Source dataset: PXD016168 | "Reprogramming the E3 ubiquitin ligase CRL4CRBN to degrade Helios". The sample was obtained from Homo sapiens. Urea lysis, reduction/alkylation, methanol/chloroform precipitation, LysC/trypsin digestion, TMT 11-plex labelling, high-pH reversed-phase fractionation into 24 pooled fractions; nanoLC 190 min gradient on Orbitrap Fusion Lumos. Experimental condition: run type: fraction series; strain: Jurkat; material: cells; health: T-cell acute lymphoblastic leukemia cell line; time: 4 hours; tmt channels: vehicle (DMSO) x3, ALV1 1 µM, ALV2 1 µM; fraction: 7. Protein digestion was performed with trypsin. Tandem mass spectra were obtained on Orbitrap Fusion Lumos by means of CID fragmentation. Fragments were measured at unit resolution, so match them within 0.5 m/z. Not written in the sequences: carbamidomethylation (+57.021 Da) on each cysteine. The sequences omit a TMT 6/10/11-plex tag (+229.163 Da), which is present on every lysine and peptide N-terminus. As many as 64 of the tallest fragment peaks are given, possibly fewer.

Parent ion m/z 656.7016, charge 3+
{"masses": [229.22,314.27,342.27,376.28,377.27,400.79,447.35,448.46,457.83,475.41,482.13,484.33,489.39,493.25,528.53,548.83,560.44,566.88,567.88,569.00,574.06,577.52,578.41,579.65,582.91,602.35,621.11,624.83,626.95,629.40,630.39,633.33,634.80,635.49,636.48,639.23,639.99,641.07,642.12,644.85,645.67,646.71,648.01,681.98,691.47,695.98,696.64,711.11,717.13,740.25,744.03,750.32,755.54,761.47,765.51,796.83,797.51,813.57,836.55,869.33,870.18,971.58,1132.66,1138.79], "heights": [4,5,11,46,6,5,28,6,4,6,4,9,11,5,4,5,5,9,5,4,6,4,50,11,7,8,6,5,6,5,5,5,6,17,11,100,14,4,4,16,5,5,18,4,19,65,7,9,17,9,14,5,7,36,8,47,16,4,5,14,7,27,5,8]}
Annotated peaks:
b9++ 639.23
b10++ 695.98
y3 578.41
b12++ 796.83
y1 376.28
b11++ 761.47
y2 447.35
y4 691.47
b8++ 582.91
y1 isotope 377.27
y2 isotope 448.46
y3-H2O 560.44
Leading candidate: SEFLQESNLIMAK - 0.99
Calculated monoisotopic mass: 1967.0803 Da
Error: +1.3 ppm
Matched intensity: 50%
Bond coverage: 5 of 12
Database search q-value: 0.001
Protein match: Tetratricopeptide repeat protein 7B (TTC7B, Q86TV6)
Residues: 93-105
Organism: Homo sapiens
Measured neutral mass: 1967.083 Da
Residues the ladder does not order: S1-N8